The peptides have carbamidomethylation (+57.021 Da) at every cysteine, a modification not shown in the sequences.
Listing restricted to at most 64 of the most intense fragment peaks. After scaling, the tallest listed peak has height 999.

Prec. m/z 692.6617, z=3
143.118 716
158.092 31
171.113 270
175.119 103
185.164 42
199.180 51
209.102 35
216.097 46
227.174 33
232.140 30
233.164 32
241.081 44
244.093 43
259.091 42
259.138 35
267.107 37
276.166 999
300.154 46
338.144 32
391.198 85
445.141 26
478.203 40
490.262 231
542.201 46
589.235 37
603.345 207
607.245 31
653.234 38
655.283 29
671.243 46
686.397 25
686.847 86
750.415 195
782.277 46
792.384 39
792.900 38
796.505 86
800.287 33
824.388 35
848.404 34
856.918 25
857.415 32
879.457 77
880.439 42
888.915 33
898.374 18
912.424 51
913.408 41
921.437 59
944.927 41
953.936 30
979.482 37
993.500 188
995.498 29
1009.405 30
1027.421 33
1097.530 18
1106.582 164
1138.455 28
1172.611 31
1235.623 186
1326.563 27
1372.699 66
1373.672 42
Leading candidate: GLEEGM[Oxidation]AHEINEFIVDTR, firm, 99%
Error: +0.1 ppm; Bond coverage: 14 of 17; Source protein: Uncharacterized protein (DPMN_118122, A0A9D4JN80); Location: 3249-3266; Protein's organism: Dreissena polymorpha; Neutral mass: 2074.963 Da; Order taken from the database: G1-L2, G5-A7
Ion assignments: {"a2": 143.118, "y1-NH3": 158.092, "b2": 171.113, "y1": 175.119, "internal-AH": 209.102, "internal-NE-CO": 216.097, "internal-EE-H2O": 241.081, "internal-NE": 244.093, "internal-EE": 259.091, "y2-NH3": 259.138, "internal-HE": 267.107, "y2": 276.166, "b3": 300.154, "internal-AHE": 338.144, "y3": 391.198, "y4": 490.262, "y5": 603.345, "y11++": 686.847, "y6": 750.415, "y14++": 824.388, "y15-CH4SO++": 856.918, "y15-CH4SO++ M+1": 857.415, "y7": 879.457, "y15++": 888.915, "y16-NH3++": 944.927, "y8": 993.500, "y9": 1106.582, "y10": 1235.623, "b12": 1326.563}

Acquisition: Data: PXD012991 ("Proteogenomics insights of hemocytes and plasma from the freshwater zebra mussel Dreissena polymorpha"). Organism of origin: Dreissena polymorpha. The protein sample was treated with trypsin for digestion. The mass spectrometer was Q Exactive.